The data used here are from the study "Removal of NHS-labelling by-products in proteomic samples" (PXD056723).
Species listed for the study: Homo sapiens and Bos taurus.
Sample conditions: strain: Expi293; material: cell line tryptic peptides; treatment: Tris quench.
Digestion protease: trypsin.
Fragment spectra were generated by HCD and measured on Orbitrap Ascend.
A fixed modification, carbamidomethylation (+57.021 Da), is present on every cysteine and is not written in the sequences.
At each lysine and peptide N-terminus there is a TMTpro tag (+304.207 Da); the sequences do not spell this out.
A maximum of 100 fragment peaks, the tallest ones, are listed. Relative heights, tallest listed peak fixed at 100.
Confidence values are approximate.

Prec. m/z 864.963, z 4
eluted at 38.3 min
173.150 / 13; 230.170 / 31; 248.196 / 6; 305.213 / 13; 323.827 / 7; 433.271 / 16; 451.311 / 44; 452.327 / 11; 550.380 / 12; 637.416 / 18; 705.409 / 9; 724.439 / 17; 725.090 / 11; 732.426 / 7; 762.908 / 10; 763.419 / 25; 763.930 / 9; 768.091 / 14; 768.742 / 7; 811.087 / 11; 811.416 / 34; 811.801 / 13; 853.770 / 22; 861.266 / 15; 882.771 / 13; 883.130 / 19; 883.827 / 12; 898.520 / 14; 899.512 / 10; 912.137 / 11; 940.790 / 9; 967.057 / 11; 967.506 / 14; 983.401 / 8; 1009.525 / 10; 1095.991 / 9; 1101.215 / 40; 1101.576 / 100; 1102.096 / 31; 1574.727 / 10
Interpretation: QAVEMKNDKSEEEQSSSSVK
Reliability: high, 99%
Modified residues: only the fixed ones | Chemical formula: C121[13C]28H250N30[15N]8O51S | Share of listed intensity explained: 31% | Bonds covered: 11 of 19 | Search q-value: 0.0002 | Source protein: Heterogeneous nuclear ribonucleoproteins C1/C2 (HNRNPC, P07910) | Species: Homo sapiens
Peak identities:
ion	m/z
y1	451.311
y2	550.380
y3	637.416
y4	724.439
y6	898.520
b1	433.271
b4	732.426
b7 2+	705.409
b8 2+	762.908
b12 3+	768.091
b13 3+	811.087
b14 3+	853.770
y7-NH3	1009.525
whole tag	305.213